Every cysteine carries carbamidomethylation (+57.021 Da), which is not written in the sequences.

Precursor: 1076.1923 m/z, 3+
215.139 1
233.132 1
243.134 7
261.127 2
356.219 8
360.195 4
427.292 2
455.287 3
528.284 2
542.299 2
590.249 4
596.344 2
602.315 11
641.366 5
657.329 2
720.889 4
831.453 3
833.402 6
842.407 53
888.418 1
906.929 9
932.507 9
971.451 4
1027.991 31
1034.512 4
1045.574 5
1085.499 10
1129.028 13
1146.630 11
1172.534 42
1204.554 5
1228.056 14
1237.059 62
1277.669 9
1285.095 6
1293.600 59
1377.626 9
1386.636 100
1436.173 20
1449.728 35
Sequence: LELVWIESSDLEEPPRESAASNGDSATPAR (confident, 99%)
Mods: none
Elemental formula: C137H216N38O52
Calculated monoisotopic mass: 3225.5426 Da
Precursor mass error: +3.9 ppm
Residues whose order the peaks leave open: L1-E2, P14-E17, S18-S21, N22-R30
Fragment assignments: 888.418 y9 | 1204.554 y13 | 842.407 y17++ | 906.929 y18++ | 971.451 y19++ | 1027.991 y20++ | 1085.499 y21++ | 1129.028 y22++ | 1172.534 y23++ | 1237.059 y24++ | 1293.600 y25++ | 1386.636 y26++ | 1436.173 y27++ | 243.134 b2 | 356.219 b3 | 455.287 b4 | 641.366 b5 | 833.402 y17-H2O++ | 1228.056 y24-H2O++ | 1285.095 y25-NH3++ | 1377.626 y26-H2O++ | 215.139 a2 | 427.292 a4 | 528.284 internal-ELVW
Probable second peptide in the scan: M(+15.99)LVDDIGDMTITNDGATILK (2+, m/z 1076.53): 261.127 b2 | 360.195 b3 | 590.249 b5 | 831.453 y8 | 932.507 y9 | 1146.630 y11 | 1449.728 y14

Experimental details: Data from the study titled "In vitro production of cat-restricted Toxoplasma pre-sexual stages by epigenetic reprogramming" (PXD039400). Organisms in this study: Homo sapiens and Toxoplasma gondii RH. Sample details: strain: RH AP2XII-1 mAID / AP2XI-2 mAID; material: infected human foreskin fibroblast cells; genotype: AP2XII-1 and AP2XI-2 conditional double knockdown (auxin-inducible degron); treatment: indole-3-acetic acid (AP2 depletion); time: 48 h; medium: DMEM with 10% fetal bovine serum. Digestion protease: trypsin. Instrument: Q Exactive HF.